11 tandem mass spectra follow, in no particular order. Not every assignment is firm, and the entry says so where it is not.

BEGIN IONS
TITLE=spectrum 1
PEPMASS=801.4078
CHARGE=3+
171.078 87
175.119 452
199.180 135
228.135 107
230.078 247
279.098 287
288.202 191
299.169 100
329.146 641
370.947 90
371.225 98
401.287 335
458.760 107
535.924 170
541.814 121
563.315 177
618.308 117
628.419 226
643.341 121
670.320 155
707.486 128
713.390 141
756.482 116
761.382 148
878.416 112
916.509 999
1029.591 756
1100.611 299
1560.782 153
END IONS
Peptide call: NDVLTGIDESEQALC(cam)QQVLLR as its M+1 isotope
Match probability: 0.99
Mods: carbamidomethylation on C15; Backbone bonds with an ion: 11 of 20
Assigned peaks:
175.119	y1
288.202	y2
401.287	y3
628.419	y5
756.482	y6
916.509	y7
458.760	y7²⁺
1029.591	y8
1100.611	y9
230.078	b2
329.146	b3
713.390	b7
228.135	internal QV

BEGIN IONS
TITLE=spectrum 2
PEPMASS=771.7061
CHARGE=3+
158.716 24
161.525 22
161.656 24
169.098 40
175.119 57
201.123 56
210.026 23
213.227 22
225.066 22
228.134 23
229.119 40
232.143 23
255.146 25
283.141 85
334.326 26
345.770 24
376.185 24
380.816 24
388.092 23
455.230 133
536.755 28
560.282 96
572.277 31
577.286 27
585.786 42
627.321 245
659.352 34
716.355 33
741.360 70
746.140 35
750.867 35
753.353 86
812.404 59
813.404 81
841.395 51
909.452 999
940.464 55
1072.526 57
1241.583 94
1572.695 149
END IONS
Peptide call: FVDNHGK(carb)VTEAYPANPNGSPR
Match probability: 0.35
Assigned peaks:
175.119	y1
627.321	y6
741.360	y7
812.404	y8
909.452	y9
455.230	y9²⁺
1072.526	y10
536.755	y10²⁺
572.277	y11²⁺
841.395	b7
940.464	b8
585.786	b10²⁺
1241.583	b11
255.146	y2-NH3
813.404	y15-H2O²⁺
169.098	internal PA
201.123	internal VT
283.141	internal PAN

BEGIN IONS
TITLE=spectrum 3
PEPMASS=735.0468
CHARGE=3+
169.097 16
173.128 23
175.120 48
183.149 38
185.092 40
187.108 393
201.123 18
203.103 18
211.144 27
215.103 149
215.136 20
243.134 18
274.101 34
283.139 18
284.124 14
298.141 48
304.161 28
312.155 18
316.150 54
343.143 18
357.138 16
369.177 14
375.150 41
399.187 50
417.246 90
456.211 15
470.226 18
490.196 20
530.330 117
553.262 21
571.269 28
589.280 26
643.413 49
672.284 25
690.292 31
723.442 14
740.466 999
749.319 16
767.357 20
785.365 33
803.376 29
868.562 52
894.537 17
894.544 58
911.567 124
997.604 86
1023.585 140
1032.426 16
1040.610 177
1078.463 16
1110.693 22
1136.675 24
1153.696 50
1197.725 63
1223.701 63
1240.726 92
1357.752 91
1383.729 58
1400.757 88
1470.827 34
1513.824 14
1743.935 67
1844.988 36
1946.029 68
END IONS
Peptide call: DVTTGDTLC(cam)SIEK(carb)PIILER
Match probability: 0.90
Mods: carbamidomethylation on C9 and carbamylation on K13; Error: -0.7 ppm; Backbone bonds with an ion: 14 of 18; From protein: Elongation factor G 1 (fusA, Q9HWD2); Species: Pseudomonas aeruginosa
Assigned peaks:
175.120	y1
304.161	y2
417.246	y3
530.330	y4
643.413	y5
740.466	y6
911.567	y7
1040.610	y8
1153.696	y9
1240.726	y10
1400.757	y11
215.103	b2
316.150	b3
690.292	b7
803.376	b8
723.442	y6-NH3
894.537	y7-NH3
1023.585	y8-NH3
1136.675	y9-NH3
1223.701	y10-NH3
1383.729	y11-NH3
298.141	b3-H2O
399.187	b4-H2O
456.211	b5-H2O
672.284	b7-H2O
785.365	b8-H2O
1032.426	b10-H2O
187.108	a2
173.128	internal VT-CO
183.149	internal PI-CO
185.092	internal TT-H2O
201.123	internal VT
203.103	internal TT
211.144	internal PI
243.134	internal IE
274.101	internal TGD
375.150	internal TTGD
490.196	internal DTLC(cam)

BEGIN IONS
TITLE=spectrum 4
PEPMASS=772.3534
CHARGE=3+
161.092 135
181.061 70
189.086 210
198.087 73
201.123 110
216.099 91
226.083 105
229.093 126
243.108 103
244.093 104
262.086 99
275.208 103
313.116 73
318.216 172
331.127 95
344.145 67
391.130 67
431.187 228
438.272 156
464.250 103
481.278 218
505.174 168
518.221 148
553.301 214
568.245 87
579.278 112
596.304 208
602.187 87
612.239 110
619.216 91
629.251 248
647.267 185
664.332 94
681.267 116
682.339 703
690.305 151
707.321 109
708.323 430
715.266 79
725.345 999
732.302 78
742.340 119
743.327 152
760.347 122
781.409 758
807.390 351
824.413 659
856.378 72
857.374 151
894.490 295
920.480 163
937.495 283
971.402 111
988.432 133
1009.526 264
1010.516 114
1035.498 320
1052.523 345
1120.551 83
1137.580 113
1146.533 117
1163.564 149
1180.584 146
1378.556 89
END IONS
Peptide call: TSQNSELNNM(ox)QDLVEDYK(carb)K
Match probability: 0.90
Mods: oxidation on M10 and carbamylation on K18; Error: +0.0 ppm; Backbone bonds with an ion: 14 of 18; From protein: Keratin, type II cytoskeletal 2 epidermal (KRT2, P35908); Species: Homo sapiens
Assigned peaks:
318.216	y2
481.278	y3
596.304	y4
725.345	y5
824.413	y6
937.495	y7
1052.523	y8
1180.584	y9
189.086	b2
431.187	b4
518.221	b5
647.267	b6
760.347	b7
988.432	b9
1378.556	b12
464.250	y3-NH3
579.278	y4-NH3
708.323	y5-NH3
807.390	y6-NH3
920.480	y7-NH3
1035.498	y8-NH3
1163.564	y9-NH3
629.251	b6-H2O
742.340	b7-H2O
743.327	b7-NH3
856.378	b8-H2O
857.374	b8-NH3
971.402	b9-NH3
161.092	a2
198.087	internal SQ-H2O
216.099	internal SQ
229.093	internal NN
243.108	internal QN
244.093	internal QD
262.086	internal NM(ox)
313.116	internal NSE-H2O
331.127	internal NSE
344.145	internal VED
391.130	internal M(ox)QD
505.174	internal NM(ox)QD

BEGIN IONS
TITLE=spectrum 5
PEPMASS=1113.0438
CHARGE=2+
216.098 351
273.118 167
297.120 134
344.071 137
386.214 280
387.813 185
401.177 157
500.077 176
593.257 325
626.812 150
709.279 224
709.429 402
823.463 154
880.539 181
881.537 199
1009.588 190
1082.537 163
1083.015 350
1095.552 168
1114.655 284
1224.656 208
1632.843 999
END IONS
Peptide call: QTRPILK(carb)EQSSSSFSQGQSS
Match probability: 0.40
Assigned peaks:
593.257	y6
386.214	b3
709.429	b6
880.539	b7
1009.588	b8
1224.656	b10
1632.843	b14
216.098	internal QS
273.118	internal SQG
401.177	internal SQGQ
881.537	b7 isotope

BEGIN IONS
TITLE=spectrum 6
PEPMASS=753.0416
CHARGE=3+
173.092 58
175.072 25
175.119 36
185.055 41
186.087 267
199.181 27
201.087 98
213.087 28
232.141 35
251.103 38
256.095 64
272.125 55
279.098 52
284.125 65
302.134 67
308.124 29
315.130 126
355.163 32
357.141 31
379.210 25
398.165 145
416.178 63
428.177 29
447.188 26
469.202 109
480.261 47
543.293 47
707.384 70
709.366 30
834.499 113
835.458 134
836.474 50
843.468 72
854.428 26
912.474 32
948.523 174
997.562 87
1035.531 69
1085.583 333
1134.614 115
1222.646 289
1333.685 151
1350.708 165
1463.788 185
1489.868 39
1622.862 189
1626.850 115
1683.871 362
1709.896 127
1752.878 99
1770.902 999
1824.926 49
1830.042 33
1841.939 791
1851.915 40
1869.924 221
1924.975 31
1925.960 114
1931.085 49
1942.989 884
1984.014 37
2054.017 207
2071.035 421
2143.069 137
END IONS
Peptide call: (carb)-AAETASGYIQHHLQNLTFGR
Match probability: 0.90
Mods: carbamylation on the N-terminus; Error: -0.3 ppm; Backbone bonds with an ion: 17 of 19; From protein: ATP synthase subunit a (atpB, Q9HT14); Species: Pseudomonas aeruginosa
Assigned peaks:
175.119	y1
232.141	y2
379.210	y3
480.261	y4
707.384	y6
948.523	y8
1085.583	y9
543.293	y9²⁺
1222.646	y10
1350.708	y11
1463.788	y12
1626.850	y13
1683.871	y14
1770.902	y15
1841.939	y16
1942.989	y17
2143.069	y19
186.087	b2
315.130	b3
416.178	b4
1333.685	y11-NH3
1752.878	y15-H2O
1824.926	y16-NH3
912.474	y16-H2O²⁺
1924.975	y17-H2O
1925.960	y17-NH3
2054.017	y18-H2O
398.165	b4-H2O
469.202	b5-H2O
173.092	internal TA
201.087	internal AE
284.125	internal AET-H2O
302.134	internal AET
308.124	internal SGY

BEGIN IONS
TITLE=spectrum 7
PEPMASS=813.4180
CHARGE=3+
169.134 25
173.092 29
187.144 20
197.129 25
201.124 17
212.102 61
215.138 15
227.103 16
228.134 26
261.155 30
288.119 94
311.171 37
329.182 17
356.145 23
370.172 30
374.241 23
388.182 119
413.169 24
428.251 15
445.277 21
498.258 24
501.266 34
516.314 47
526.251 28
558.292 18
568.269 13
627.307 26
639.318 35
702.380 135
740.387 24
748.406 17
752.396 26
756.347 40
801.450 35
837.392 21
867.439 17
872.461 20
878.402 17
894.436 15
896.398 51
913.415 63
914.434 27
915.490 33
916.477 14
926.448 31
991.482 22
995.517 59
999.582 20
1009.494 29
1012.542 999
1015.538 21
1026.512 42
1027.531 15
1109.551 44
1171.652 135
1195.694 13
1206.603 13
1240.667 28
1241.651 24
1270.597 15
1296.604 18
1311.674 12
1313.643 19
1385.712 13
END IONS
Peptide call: DTK(carb)LGPEEITADIPNVGEAALNK
Match probability: 0.65
Could also be: (carb)-DTKLGPEEITADIPNVGEAALNK (0.20)
The peaks do not settle the modification site.
From protein: DNA-directed RNA polymerase subunit beta (rpoB, Q51561); Species: Pseudomonas aeruginosa
Assigned peaks, taking the likeliest candidate:
261.155	y2
374.241	y3
445.277	y4
516.314	y5
702.380	y7
801.450	y8
915.490	y9
1012.542	y10
1240.667	y12
1311.674	y13
388.182	b3
501.266	b4
558.292	b5
913.415	b8
1026.512	b9
1313.643	b12
428.251	y4-NH3
995.517	y10-NH3
498.258	y10-NH3²⁺
370.172	b3-H2O
896.398	b8-NH3
1009.494	b9-NH3
1109.551	b10-H2O
1296.604	b12-NH3
173.092	internal TA
187.144	internal IT-CO
197.129	internal IT-H2O
212.102	internal PN
215.138	internal IT
227.103	internal PE
228.134	internal LN
288.119	internal TAD
311.171	internal PNV
356.145	internal PEE
413.169	internal GPEE
568.269	internal PNVGEA

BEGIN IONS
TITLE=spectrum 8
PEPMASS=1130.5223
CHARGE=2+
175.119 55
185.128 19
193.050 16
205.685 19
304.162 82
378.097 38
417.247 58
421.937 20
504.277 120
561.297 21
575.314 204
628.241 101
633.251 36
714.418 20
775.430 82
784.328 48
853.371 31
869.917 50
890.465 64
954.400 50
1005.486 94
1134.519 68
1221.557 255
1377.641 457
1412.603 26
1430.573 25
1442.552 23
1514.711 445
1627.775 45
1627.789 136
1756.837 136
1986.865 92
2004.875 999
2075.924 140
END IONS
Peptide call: ALAPC(triox)ELHGVSEDDSIASIER
Match probability: 0.90
Mods: trioxidation on C5; Error: -1.1 ppm; Backbone bonds with an ion: 16 of 20; From protein: 5-aminovalerate aminotransferase DavT (davT, Q9I6M4); Species: Pseudomonas aeruginosa
Assigned peaks:
175.119	y1
304.162	y2
417.247	y3
504.277	y4
575.314	y5
775.430	y7
890.465	y8
1005.486	y9
1134.519	y10
1221.557	y11
1377.641	y13
1514.711	y14
1627.789	y15
1756.837	y16
2004.875	y18
2075.924	y19
185.128	b2
633.251	b6
869.917	y16-H2O²⁺
1986.865	y18-H2O
378.097	internal PC(triox)E
628.241	internal PC(triox)ELH

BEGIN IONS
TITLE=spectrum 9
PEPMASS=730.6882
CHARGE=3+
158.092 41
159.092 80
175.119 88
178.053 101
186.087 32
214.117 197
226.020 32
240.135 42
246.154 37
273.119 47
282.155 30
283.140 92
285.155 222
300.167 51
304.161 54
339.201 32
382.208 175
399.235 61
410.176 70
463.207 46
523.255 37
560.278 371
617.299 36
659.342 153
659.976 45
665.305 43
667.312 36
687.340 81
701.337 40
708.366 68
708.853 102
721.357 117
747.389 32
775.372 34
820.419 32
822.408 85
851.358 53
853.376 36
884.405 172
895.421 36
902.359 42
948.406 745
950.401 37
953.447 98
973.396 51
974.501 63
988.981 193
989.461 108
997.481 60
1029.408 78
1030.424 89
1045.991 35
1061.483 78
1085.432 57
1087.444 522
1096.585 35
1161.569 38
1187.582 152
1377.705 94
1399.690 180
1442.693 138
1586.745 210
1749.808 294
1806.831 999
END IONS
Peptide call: VNAVGYGESRPVADNATAE(cam)GR
Match probability: 0.30
Assigned peaks:
175.119	y1
775.372	y7
1586.745	y15
1749.808	y16
1806.831	y17
953.447	y18²⁺
988.981	y19²⁺
1045.991	y20²⁺
214.117	b2
285.155	b3
158.092	y1-NH3

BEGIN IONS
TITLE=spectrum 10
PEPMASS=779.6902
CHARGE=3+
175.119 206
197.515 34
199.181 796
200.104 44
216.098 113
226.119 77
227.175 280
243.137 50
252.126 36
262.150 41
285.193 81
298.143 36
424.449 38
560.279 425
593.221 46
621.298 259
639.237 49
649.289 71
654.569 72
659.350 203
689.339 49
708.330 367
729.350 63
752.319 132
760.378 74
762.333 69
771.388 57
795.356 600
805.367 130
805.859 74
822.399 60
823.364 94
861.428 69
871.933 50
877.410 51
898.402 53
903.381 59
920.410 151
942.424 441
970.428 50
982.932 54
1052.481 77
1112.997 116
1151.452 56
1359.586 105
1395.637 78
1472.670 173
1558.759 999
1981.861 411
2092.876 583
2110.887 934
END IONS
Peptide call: LLEGEDAHLS(fo)SSQFSSGSQSSR
Match probability: 0.30
Could also be: LLEGEDAHLSS(fo)SQFSSGSQSSR (0.30); LLEGEDAHLSSS(fo)QFSSGSQSSR (0.30)
The peaks do not settle the modification site.
From protein: Keratin, type I cytoskeletal 14 (KRT14, P02533); Species: Homo sapiens
Assigned peaks, taking the likeliest candidate:
175.119	y1
262.150	y2
621.298	y6
708.330	y7
795.356	y8
942.424	y9
1359.586	y13
1472.670	y14
805.367	y15²⁺
898.402	y17²⁺
1981.861	y19
2110.887	y20
227.175	b2
1395.637	b13
1052.481	y10-H2O
982.932	y19-NH3²⁺
2092.876	y20-H2O
199.181	a2
216.098	internal SQ
243.137	internal LE

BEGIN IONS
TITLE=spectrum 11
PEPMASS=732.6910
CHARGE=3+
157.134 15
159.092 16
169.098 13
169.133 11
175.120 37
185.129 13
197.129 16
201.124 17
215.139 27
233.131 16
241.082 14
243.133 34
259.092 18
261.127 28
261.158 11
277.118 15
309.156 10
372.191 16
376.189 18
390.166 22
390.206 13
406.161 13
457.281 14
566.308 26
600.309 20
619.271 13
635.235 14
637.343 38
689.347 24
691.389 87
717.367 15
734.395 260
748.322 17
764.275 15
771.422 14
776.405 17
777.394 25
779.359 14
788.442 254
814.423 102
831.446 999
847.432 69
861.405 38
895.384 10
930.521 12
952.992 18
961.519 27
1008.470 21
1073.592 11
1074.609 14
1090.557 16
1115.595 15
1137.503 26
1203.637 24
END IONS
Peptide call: ELFIDAGDFEEVPPAGYK(carb)R
Match probability: 0.90
Mods: carbamylation on K18; Error: -1.1 ppm; Backbone bonds with an ion: 12 of 18; From protein: Glutamine--tRNA ligase (glnS, Q9I2U8); Species: Pseudomonas aeruginosa
Assigned peaks:
175.120	y1
566.308	y4
637.343	y5
734.395	y6
831.446	y7
930.521	y8
243.133	b2
390.206	b3
689.347	b6
861.405	b8
1008.470	b9
1137.503	b10
717.367	y6-NH3
814.423	y7-NH3
372.191	b3-H2O
600.309	b5-H2O
215.139	a2
169.098	internal PA
169.133	internal VP-CO
197.129	internal VP
241.082	internal EE-H2O
259.092	internal EE
261.158	internal LF
277.118	internal FE
376.189	internal FID
406.161	internal FEE

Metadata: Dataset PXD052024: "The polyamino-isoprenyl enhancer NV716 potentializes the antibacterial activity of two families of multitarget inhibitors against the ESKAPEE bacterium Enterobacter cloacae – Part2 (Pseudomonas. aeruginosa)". Biological source: Pseudomonas aeruginosa BWHPSA046. Protein cleavage by trypsin. Instrument = Q Exactive Plus. These are deconvoluted peaks, so an ion of higher charge, the precursor included, can appear at its 1+ m/z.